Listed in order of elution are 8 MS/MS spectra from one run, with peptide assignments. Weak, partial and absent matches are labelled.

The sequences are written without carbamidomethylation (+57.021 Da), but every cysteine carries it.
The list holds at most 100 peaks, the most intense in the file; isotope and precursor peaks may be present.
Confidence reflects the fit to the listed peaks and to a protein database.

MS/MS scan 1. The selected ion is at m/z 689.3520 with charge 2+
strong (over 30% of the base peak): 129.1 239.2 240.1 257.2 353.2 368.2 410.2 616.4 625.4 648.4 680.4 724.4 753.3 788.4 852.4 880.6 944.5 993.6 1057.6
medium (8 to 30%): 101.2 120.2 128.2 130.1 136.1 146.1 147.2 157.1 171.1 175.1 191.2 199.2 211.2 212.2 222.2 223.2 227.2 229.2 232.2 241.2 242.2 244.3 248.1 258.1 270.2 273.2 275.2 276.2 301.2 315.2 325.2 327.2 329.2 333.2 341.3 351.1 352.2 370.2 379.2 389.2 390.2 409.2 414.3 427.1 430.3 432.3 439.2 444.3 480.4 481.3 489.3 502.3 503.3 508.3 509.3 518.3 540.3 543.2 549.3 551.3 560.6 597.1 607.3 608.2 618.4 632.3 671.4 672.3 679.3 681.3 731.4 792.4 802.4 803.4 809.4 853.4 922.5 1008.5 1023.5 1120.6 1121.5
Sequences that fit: {"QQIGVVGMAVM(diox)GR": "low, 60%", "QQIGVVGM(diox)AVMGR": "very low, 30%"}
These differ only in where the modification sits.
Peak identities for the leading candidate: [(175.1, "y1"), (232.2, "y2"), (753.3, "y7"), (852.4, "y8"), (1008.5, "y10"), (1121.5, "y11"), (257.2, "b2"), (370.2, "b3"), (625.4, "b6"), (157.1, "y1-H2O"), (679.3, "y6-NH3"), (239.2, "b2-H2O"), (240.1, "b2-NH3"), (352.2, "b3-H2O"), (353.2, "b3-NH3"), (409.2, "b4-H2O"), (410.2, "b4-NH3"), (508.3, "b5-H2O"), (509.3, "b5-NH3"), (607.3, "b6-H2O"), (229.2, "a2"), (680.4, "p-H2O^2+"), (853.4, "y8 isotope")]

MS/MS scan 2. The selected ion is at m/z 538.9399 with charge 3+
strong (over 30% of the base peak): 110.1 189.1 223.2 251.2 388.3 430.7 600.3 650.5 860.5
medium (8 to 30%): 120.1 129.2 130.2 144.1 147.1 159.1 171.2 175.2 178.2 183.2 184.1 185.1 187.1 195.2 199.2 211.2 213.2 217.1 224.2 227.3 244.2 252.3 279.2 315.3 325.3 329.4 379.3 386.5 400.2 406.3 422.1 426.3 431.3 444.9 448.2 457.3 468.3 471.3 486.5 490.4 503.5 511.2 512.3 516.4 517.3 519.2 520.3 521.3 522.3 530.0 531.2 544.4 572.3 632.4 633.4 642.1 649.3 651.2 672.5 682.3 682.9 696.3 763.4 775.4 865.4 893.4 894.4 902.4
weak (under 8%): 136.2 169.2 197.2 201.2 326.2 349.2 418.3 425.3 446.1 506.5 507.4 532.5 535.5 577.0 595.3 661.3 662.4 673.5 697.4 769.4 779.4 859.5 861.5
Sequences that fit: {"RAN(deam)GAEIDDGAINGIK": "fairly high, 95%"}
Theoretical neutral mass: 1613.8009 Da
Peak identities: [(147.1, "y1"), (431.3, "y4"), (544.4, "y5"), (672.5, "y7"), (902.4, "y9"), (400.2, "b4"), (471.3, "b5"), (600.3, "b6"), (769.4, "y8-H2O"), (315.3, "a3")]

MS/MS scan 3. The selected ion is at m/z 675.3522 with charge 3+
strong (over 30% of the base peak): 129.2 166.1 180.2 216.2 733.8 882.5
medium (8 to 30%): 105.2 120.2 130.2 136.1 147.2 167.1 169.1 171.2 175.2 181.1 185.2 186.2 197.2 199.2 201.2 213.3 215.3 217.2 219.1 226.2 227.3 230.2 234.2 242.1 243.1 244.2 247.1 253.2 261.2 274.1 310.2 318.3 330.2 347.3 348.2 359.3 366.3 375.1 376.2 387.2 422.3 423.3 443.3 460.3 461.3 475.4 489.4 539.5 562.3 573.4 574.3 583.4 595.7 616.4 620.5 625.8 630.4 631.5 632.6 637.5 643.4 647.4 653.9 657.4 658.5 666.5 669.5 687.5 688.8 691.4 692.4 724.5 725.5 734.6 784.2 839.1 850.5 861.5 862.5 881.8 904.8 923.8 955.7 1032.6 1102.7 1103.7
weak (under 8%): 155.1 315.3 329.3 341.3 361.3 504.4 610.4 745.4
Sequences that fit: {"(ac)-RMLLAM(ox)VDDFRCVVIK": "low, 45%", "(ac)-RM(ox)LLAMVDDFRCVVIK": "very low, 15%"}
These differ only in where the modification sits.
Peak identities for the leading candidate: [(147.2, "y1"), (359.3, "y3"), (180.2, "y3^2+"), (199.2, "b1"), (330.2, "b2"), (443.3, "b3"), (1103.7, "b9"), (784.2, "b12^2+"), (882.5, "b14^2+"), (129.2, "y1-H2O"), (341.3, "y3-H2O"), (610.4, "b5-NH3"), (171.2, "a1"), (625.8, "b10^2+ or y10^2+"), (669.5, "p-H2O^3+"), (120.2, "immonium F")]

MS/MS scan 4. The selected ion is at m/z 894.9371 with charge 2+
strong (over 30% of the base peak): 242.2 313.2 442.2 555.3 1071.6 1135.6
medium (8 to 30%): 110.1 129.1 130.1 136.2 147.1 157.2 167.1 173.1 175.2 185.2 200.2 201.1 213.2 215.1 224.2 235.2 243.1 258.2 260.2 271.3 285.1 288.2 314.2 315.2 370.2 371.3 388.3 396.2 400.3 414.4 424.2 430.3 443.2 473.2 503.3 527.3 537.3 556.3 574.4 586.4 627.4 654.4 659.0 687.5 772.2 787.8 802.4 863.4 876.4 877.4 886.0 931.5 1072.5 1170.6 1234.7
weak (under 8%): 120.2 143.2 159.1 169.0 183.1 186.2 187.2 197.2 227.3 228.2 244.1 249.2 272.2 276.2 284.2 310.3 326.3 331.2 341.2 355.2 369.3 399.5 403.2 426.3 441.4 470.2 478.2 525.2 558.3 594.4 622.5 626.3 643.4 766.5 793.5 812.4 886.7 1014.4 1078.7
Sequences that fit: {"(ac)-AAGAELVGM(ox)EDLADQIK": "fairly high, 90%"}
Theoretical neutral mass: 1787.8611 Da
Peak identities: [(147.1, "y1"), (260.2, "y2"), (388.3, "y3"), (503.3, "y4"), (574.4, "y5"), (687.5, "y6"), (802.4, "y7"), (931.5, "y8"), (1078.7, "y9"), (1135.6, "y10"), (1234.7, "y11"), (185.2, "b2"), (242.2, "b3"), (313.2, "b4"), (442.2, "b5"), (555.3, "b6"), (654.4, "b7"), (129.1, "y1-H2O"), (370.2, "y3-H2O"), (371.3, "y3-NH3"), (167.1, "b2-H2O"), (224.2, "b3-H2O"), (424.2, "b5-H2O"), (537.3, "b6-H2O"), (157.2, "a2"), (285.1, "a4"), (527.3, "a6"), (626.3, "a7"), (886.0, "p-H2O^2+"), (443.2, "b5 isotope"), (556.3, "b6 isotope")]

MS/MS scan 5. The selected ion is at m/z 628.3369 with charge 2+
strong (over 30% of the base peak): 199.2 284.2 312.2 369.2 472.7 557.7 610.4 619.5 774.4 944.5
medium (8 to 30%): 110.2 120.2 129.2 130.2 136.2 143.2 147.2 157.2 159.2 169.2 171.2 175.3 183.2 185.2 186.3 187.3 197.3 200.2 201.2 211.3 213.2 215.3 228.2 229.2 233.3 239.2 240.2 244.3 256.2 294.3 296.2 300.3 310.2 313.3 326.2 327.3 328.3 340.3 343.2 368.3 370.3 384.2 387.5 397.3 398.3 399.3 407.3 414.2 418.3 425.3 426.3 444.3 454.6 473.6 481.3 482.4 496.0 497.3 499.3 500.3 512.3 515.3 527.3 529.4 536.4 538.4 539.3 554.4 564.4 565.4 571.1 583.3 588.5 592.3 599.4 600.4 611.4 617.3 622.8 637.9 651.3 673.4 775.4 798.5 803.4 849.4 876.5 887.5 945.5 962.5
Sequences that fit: {"(+26)-DGIGITHEIFK": "fairly high, 90%"}
Theoretical neutral mass: 1254.6608 Da | From protein: Putative virion structural protein 2 (SPN3US_0048, G5DEE1) | Residues: 676-686
Peak identities: [(147.2, "y1"), (407.3, "y3"), (536.4, "y4"), (673.4, "y5"), (774.4, "y6"), (887.5, "y7"), (944.5, "y8"), (557.7, "y10^2+"), (199.2, "b2"), (312.2, "b3"), (369.2, "b4"), (482.4, "b5"), (583.3, "b6"), (849.4, "b8"), (962.5, "b9"), (129.2, "y1-H2O"), (171.2, "a2"), (284.2, "a3"), (294.3, "y2 or b3-H2O"), (619.5, "p-H2O^2+"), (110.2, "immonium H"), (120.2, "immonium F"), (370.3, "b4 isotope"), (775.4, "y6 isotope"), (945.5, "y8 isotope")]

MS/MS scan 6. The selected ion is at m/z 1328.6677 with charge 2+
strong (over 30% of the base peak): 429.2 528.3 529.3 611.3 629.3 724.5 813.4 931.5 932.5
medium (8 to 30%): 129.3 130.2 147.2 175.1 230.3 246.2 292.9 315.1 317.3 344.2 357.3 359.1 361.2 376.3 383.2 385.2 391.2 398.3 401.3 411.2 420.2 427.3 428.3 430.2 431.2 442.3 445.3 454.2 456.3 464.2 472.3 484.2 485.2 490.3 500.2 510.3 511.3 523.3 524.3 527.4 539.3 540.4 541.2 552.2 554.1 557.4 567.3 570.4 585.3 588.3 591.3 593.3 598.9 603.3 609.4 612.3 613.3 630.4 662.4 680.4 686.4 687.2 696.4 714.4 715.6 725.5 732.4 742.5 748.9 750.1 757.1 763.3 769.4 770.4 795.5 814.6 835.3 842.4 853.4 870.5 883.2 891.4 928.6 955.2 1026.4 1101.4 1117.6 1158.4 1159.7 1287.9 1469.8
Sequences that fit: {"(fo)-TNGEVTLAGGATSPLTGGLPATATEDVK": "fairly high, 90%"}
Theoretical neutral mass: 2655.3239 Da
Peak identities: [(147.2, "y1"), (246.2, "y2"), (361.2, "y3"), (490.3, "y4"), (591.3, "y5"), (662.4, "y6"), (763.3, "y7"), (931.5, "y9"), (1469.8, "y15"), (430.2, "b4"), (630.4, "b6"), (928.6, "b10"), (853.4, "b9-H2O"), (1159.7, "a13"), (932.5, "y9 isotope")]

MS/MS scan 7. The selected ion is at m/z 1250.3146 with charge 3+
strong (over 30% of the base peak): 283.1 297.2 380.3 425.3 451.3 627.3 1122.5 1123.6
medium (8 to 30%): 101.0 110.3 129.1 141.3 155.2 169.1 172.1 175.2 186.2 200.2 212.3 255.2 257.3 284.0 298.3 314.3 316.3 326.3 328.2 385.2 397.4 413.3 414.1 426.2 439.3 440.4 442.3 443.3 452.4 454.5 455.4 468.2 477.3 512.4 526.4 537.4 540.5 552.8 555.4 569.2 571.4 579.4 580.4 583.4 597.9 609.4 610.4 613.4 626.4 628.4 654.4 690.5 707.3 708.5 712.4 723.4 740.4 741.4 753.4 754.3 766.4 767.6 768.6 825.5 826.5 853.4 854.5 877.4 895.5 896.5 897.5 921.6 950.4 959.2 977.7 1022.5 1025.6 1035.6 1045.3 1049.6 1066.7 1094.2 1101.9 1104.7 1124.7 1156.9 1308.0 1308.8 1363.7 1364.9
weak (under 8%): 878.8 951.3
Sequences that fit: {"(+26)-AGQPAQQSDLINVAQLTAQYYVLKPEAGNAEHAVK": "fairly high, 90%"}
Theoretical neutral mass: 3747.9220 Da
Peak identities: [(454.5, "y4"), (583.4, "y5"), (654.4, "y6"), (825.5, "y8"), (896.5, "y9"), (1025.6, "y10"), (1122.5, "y11"), (959.2, "y17^2+"), (1045.3, "y19^2+"), (1101.9, "y20^2+"), (1308.0, "y24^2+"), (155.2, "b2"), (283.1, "b3"), (380.3, "b4"), (451.3, "b5"), (579.4, "b6"), (1022.5, "b10"), (255.2, "a3"), (110.3, "immonium H"), (452.4, "b5 isotope"), (1123.6, "y11 isotope")]

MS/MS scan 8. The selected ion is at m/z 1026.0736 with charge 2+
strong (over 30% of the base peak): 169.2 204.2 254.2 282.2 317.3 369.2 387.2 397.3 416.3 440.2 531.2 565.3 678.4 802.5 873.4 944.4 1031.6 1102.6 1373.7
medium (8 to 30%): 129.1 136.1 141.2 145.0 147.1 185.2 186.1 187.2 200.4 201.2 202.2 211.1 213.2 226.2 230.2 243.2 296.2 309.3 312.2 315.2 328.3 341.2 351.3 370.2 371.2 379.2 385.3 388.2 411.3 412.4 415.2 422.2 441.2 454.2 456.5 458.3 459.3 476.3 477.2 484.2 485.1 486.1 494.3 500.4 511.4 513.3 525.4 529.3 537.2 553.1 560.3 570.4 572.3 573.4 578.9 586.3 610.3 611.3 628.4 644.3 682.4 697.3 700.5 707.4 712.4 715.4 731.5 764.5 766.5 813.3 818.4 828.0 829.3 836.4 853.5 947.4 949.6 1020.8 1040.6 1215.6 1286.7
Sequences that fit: {"EIAT(-h2o)PAISALASAASALDVIGK": "medium, 70%", "E(-h2o)IATPAISALASAASALDVIGK": "very low, 15%"}
These differ only in where the modification sits.
From protein: Uncharacterized protein (SPN3US_0053, G5DEE6) | Residues: 314-335
Peak identities for the leading candidate: [(147.1, "y1"), (204.2, "y2"), (317.3, "y3"), (416.3, "y4"), (531.2, "y5"), (715.4, "y7"), (802.5, "y8"), (873.4, "y9"), (944.4, "y10"), (1031.6, "y11"), (1102.6, "y12"), (1215.6, "y13"), (1286.7, "y14"), (1373.7, "y15"), (828.0, "y18^2+"), (243.2, "b2"), (397.3, "b4"), (494.3, "b5"), (565.3, "b6"), (678.4, "b7"), (836.4, "b9"), (949.6, "b10"), (129.1, "y1-H2O"), (513.3, "y5-H2O"), (296.2, "b3-H2O"), (379.2, "b4-H2O"), (476.3, "b5-H2O"), (818.4, "b9-H2O"), (369.2, "a4"), (644.3, "y6 or y14^2+")]

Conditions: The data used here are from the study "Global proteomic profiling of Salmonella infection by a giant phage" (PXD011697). Biological source: Salmonella phage SPN3US. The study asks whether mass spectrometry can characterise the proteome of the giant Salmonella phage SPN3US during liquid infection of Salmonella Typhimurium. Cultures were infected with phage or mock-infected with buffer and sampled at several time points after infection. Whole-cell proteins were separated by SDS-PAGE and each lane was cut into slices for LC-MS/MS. Sample conditions: material: cells; medium: M9CA medium with glucose. Enzymatic digestion was performed using trypsin. The peptides were measured on Orbitrap Fusion Lumos. Low-resolution MS/MS; allow 0.5 m/z on fragment masses.